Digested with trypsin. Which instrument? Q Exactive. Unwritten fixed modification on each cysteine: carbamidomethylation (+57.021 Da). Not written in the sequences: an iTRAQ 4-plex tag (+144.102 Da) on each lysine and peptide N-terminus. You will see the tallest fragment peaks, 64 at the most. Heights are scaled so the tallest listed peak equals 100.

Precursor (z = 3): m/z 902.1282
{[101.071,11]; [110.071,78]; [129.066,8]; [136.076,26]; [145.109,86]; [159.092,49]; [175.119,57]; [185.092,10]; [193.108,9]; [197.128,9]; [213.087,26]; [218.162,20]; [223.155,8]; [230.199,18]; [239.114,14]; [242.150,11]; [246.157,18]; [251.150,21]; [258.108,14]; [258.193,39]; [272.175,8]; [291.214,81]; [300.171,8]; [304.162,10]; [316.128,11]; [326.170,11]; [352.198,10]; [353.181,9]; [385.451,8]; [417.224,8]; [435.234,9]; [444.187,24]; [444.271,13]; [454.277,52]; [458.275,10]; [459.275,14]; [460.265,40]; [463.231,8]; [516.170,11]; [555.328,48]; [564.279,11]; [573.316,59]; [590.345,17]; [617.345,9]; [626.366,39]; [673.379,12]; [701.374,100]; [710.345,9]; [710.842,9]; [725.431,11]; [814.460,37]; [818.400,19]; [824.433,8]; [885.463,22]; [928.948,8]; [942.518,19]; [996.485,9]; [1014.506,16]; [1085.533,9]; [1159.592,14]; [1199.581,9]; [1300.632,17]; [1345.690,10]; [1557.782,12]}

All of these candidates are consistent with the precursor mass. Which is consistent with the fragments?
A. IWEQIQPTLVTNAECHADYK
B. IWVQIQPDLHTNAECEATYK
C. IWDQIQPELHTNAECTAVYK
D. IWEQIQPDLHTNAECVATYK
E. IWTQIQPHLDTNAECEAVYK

Which one? D, IWEQIQPDLHTNAECVATYK. b and y ions matched: 8 for A, 6 for B, 10 for C, 16 for D and 5 for E.

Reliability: 99%
Assigned peaks:
701.374  b4
145.109  tag ion
291.214  y1
110.071  imm. H
573.316  b3
454.277  y2
159.092  imm. W
555.328  y3
258.193  b1
626.366  y4
814.460  b5
136.076  imm. Y
213.087  int. PD
444.187  int. WEQ
885.463  y6
251.150  int. LH
942.518  b6
230.199  a1
1300.632  y10
1014.506  y7
258.108  int. EQ
239.114  int. HT
444.271  b2
673.379  a4
101.071  imm. Q
316.128  int. WE
242.150  int. QI
326.170  int. PDL
564.279  int. PDLHT
725.431  y5
352.198  int. LHT
185.092  int. PD-CO
1199.581  y9
710.842  y11-NH3++
1085.533  y8
996.485  y7-H2O
710.345  y11-H2O++
223.155  int. LH-CO
463.231  int. PDLH